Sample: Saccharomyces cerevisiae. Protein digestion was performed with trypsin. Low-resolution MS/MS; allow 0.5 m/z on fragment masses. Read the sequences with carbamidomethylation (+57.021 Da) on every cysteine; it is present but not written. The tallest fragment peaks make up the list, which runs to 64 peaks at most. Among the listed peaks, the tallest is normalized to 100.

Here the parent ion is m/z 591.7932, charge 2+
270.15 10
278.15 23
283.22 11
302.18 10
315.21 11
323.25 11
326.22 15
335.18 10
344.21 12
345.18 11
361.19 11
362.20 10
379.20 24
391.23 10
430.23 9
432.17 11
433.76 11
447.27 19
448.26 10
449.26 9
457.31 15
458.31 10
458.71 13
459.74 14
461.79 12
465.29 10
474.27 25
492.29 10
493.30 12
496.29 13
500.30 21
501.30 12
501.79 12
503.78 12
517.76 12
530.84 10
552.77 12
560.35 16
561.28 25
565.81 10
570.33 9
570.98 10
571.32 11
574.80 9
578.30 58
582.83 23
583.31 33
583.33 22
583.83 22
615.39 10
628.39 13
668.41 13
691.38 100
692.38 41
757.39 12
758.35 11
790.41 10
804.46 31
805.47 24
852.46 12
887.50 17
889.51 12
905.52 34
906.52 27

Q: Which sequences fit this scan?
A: YNTLIEMNGK, probability 0.99

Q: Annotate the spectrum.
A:
y4: 449.26
y5: 578.30
y6: 691.38
y7: 804.46
y8: 905.52
b2: 278.15
b3: 379.20
b4: 492.29
y5-NH3: 561.28
y8-H2O: 887.50
b3-H2O: 361.19
b4-H2O: 474.27
precursor-H2O^2: 582.83
y6 13C: 692.38

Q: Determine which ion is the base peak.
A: m/z 691.38, ion y6, the last 6 residues (IEMNGK), charge 1+.

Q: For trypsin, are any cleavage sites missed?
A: There are none.

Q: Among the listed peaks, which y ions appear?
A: y4, y5, y6, y7 and y8.